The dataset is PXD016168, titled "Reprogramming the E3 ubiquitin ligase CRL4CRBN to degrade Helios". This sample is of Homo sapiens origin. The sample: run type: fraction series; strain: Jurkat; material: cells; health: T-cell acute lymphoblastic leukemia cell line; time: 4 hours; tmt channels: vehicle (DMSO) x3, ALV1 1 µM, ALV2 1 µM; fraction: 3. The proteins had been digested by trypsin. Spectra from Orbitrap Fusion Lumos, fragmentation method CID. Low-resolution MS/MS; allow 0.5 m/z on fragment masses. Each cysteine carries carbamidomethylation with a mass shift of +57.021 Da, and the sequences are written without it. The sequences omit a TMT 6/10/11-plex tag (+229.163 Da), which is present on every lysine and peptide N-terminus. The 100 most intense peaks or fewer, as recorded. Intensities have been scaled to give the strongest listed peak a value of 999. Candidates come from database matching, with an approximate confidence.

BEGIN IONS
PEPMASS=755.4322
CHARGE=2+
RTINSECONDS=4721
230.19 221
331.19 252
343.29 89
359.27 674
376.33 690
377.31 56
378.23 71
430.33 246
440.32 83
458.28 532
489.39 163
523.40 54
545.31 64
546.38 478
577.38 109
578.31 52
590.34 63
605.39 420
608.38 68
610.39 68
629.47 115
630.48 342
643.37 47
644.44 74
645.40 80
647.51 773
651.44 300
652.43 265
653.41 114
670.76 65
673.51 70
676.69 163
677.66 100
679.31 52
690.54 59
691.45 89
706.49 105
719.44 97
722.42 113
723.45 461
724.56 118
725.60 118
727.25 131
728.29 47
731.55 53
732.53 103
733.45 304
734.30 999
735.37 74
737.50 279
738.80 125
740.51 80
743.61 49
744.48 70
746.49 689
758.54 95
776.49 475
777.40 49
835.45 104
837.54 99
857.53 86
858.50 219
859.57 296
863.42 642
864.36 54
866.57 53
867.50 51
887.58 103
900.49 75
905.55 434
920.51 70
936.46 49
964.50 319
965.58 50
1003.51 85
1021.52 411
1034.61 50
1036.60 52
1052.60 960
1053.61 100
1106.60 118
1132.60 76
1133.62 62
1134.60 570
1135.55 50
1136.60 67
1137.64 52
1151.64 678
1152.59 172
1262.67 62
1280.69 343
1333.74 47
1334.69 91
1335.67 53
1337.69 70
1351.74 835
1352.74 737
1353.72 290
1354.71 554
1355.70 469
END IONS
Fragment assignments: 331.19 a1+; 359.27 b1+; 376.33 y1+; 377.31 y1+ isotope; 430.33 a2+; 440.32 b2-H2O+; 458.28 b2+; 489.39 y2+; 546.38 y3+; 577.38 a3+; 605.39 b3+; 629.47 y4-H2O+; 647.51 y4+; 734.30 b4+; 735.37 b4+ isotope; 746.49 prec-H2O++; 758.54 y5-H2O+; 776.49 y5+; 777.40 y5+ isotope; 835.45 a5+; 863.42 b5+; 864.36 b5+ isotope; 887.58 y6-H2O+; 905.55 y6+; 936.46 a6+; 964.50 b6+; 965.58 b6+ isotope; 1003.51 b7-H2O+; 1021.52 b7+; 1034.61 y7-H2O+; 1052.60 y7+; 1053.61 y7+ isotope; 1106.60 a8+; 1134.60 b8+; 1135.55 b8+ isotope; 1151.64 y8+; 1152.59 y8+ isotope
Possible peptides:
1) EVFEETGIK (confidence 99%)
Calculated mass: 1508.8492 Da; Intensity explained: 55%; Cleavages seen: 8 of 8; Protein match: Nucleoside diphosphate-linked moiety X motif 6 (NUDT6, P53370); Taxon: Homo sapiens; Precursor neutral mass: 1508.850 Da; Order not fixed by the main ion series: none